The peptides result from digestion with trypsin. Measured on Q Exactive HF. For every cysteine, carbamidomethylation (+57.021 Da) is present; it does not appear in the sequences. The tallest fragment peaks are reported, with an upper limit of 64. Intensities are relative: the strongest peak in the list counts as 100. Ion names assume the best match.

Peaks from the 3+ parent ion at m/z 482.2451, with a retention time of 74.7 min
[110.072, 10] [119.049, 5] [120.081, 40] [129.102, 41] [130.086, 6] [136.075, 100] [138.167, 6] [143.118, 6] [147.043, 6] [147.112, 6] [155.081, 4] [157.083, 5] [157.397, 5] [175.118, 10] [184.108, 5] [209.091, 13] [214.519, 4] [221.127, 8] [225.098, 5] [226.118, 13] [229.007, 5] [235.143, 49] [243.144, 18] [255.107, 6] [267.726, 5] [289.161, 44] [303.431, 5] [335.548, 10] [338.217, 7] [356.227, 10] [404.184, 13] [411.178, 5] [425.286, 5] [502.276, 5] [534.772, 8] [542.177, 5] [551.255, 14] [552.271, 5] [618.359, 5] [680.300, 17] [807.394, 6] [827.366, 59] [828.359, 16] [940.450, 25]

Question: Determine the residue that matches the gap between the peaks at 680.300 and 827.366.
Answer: Gap 147.066: phenylalanine (F), residue mass 147.068.

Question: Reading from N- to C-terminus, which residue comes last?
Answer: It is arginine (R).

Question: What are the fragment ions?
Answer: 175.118 [y_1] | 289.161 [y_2] | 404.184 [y_3] | 551.255 [y_4] | 680.300 [y_5] | 827.366 [y_6] | 940.450 [y_7] | 534.772 [y_8²⁺] | 618.359 [b_5] | 235.143 [a_2] | 243.144 [internal NK] | 356.227 [internal NKI] | 120.081 [imm(F)] | 136.075 [imm(Y)]

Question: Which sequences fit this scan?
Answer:
  YVNKIFEFDNR | 99%

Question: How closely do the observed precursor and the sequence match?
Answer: The calculated m/z comes out at 482.2455, for an error of -0.8 ppm.